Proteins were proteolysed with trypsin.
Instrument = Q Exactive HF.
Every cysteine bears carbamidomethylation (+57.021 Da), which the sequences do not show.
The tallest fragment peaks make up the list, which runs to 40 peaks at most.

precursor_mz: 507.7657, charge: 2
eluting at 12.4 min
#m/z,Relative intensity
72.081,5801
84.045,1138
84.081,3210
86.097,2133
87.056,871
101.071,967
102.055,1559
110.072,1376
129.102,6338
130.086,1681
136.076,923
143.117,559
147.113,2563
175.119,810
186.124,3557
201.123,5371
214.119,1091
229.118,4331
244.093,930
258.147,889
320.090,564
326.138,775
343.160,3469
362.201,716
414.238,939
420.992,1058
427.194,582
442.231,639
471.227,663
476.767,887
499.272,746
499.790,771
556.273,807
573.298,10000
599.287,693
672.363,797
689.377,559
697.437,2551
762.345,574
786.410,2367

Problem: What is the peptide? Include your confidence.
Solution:
* VENVPNNTK	99%

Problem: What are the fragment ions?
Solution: 573.298: y5, 129.102: y1-H2O, 72.081: V immonium, 201.123: a2, 229.118: b2, 186.124: int(NV-CO), 343.160: b3, 84.081: K-NH3 immonium, 147.113: y1, 786.410: y7, 130.086: y1-NH3, 102.055: E immonium, 84.045: E-H2O immonium, 214.119: int(NV), 244.093: int(EN), 87.056: N immonium, 556.273: y5-NH3, 672.363: y6, 326.138: b3-NH3, 362.201: y3, 442.231: b4, 427.194: int(PNNT)

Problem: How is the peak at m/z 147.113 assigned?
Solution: The peak at m/z 147.113 is y1: the last residue (K), charge 1+.